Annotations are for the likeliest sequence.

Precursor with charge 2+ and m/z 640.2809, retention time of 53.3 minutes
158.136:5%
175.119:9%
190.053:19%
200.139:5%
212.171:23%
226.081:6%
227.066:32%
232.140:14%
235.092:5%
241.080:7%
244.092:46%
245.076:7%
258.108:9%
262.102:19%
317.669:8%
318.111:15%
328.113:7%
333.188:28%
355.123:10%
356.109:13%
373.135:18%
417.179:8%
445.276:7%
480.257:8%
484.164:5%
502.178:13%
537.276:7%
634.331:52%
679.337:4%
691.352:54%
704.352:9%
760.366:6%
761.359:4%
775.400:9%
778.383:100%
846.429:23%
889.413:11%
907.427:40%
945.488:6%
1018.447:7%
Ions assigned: y1 +R = 175.12; y2 +G = 232.14; y3 +T = 333.19; y4 +F = 480.26; y5 +G = 537.28; y6 +P = 634.33; y6++ = 317.67; y7 +G = 691.35; y8 +S = 778.38; y9 +E = 907.43; b2 +[Acetyl]-SD = 245.08; b3 +Q = 373.14; b4 +E = 502.18; y8-H2O = 760.37; y8-NH3 = 761.36; y9-H2O = 889.41; b2-H2O = 227.07; b3-H2O = 355.12; b3-NH3 = 356.11; b4-H2O = 484.16; internal-DQ = 244.09; internal-QE = 258.11
Peptide call: [Acetyl]-SDQESGPGFTGR (prob. 0.99)
PTMs: acetylation on the N-terminus
Precursor error: -0.3 ppm
Explained intensity: 73%
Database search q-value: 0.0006
Organism: Chlamydomonas reinhardtii
Observed mass: 1278.547 Da
Order taken from the database: S1-D2

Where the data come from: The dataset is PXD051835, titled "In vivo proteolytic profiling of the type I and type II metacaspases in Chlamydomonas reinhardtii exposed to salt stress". The specimen is from Chlamydomonas reinhardtii. Experimental condition: material: cells; extract: N-terminal peptides enriched by strong cation exchange; mix: wild type (light label) and metacaspase mutant (heavy label). Digestion: trypsin. How were the spectra acquired? On Q Exactive HF, using HCD.